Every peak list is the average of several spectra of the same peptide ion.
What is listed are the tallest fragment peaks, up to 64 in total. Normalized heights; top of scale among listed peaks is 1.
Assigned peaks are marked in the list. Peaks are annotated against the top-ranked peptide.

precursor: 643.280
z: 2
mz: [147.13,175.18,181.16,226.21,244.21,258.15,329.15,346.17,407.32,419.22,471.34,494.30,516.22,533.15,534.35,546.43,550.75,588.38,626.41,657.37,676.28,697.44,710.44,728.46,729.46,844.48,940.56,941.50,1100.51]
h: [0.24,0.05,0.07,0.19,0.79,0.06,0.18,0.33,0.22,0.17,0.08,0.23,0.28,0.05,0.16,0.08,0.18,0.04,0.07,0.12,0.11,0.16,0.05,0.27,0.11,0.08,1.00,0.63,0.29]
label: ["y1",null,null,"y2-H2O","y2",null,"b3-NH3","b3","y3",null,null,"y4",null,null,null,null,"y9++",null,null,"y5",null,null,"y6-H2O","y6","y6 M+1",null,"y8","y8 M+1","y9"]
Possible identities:
- GQC(+57.02)PDAYSYPK (99%)
Chemical formula: C56H80N14O19S
Monoisotopic mass: 1284.5445 Da
Backbone bonds with an ion: 8 of 10

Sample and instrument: The sample is from Zea mays. Acquired with HCD fragmentation. Expect fragment mass errors of up to 0.5 m/z.